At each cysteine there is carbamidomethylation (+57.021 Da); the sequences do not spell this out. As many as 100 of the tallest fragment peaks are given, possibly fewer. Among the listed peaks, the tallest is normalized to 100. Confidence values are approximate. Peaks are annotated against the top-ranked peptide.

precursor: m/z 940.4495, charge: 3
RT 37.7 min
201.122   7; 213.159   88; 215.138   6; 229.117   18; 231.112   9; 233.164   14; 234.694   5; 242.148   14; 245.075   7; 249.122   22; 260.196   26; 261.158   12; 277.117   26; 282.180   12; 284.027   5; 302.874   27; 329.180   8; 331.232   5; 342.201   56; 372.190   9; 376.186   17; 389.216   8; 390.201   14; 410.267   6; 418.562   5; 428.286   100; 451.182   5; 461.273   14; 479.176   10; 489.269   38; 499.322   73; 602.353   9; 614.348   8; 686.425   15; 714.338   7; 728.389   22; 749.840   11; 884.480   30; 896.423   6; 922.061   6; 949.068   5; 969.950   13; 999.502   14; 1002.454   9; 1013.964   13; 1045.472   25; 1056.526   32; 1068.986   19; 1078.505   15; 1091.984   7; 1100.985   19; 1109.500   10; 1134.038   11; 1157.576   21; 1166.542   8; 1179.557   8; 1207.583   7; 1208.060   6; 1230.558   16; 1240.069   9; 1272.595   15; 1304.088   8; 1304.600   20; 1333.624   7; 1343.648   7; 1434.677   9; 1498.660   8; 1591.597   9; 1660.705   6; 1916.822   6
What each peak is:
260.196: y2 +LK
331.232: y3 +A
428.286: y4 +P
499.322: y5 +A
614.348: y6 +D
728.389: y7 +N
884.480: y9 +GV
999.502: y10 +D
1056.526: y11 +G
1157.576: y12 +T
1304.600: y13 +M(ox)
1045.472: y20++
1109.500: y21++ +Q
1304.088: y24++ +EFL
213.159: b2 +IV
342.201: b3 +E
489.269: b4 +F
602.353: b5 +L
1230.558: b10
1343.648: b11 +I
1100.985: y21-NH3++
461.273: a4
201.122: internal VE-CO
215.138: internal IT
229.117: internal VE
233.164: internal FL-CO
242.148: internal LQ
249.122: internal EF-CO
261.158: internal FL
277.117: internal EF
282.180: internal PAL
329.180: internal LQS
372.190: internal EFL-H2O
376.186: internal VEF
389.216: internal FLQ
390.201: internal EFL
Proposed peptide: IVEFLQSFDEITAM(ox)TGDGVNDAPALK, carrying a sodium ion in place of a proton (+21.982 Da) at an undetermined site [90%]
Source protein: Sarcoplasmic/endoplasmic reticulum calcium ATPase 2 (Atp2a2, O55143)
Protein's organism: Mus musculus
Measured neutral mass: 2818.327 Da

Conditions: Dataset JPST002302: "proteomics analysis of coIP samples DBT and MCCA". The sample was obtained from Mus musculus. Co-immunoprecipitation proteomics from mouse hearts to examine interaction partners of BCKDH complex component DBT and of MCCA in wild type versus mitolnc-deficient mice. Specific antibody pull-downs are compared with IgG control pull-downs, with three biological replicates per group, each analysed as several runs. Conditions of this sample: genotype: wild type; treatment: anti-DBT antibody pull-down. The peptides result from digestion with trypsin. Fragment spectra were generated by HCD and measured on Q Exactive.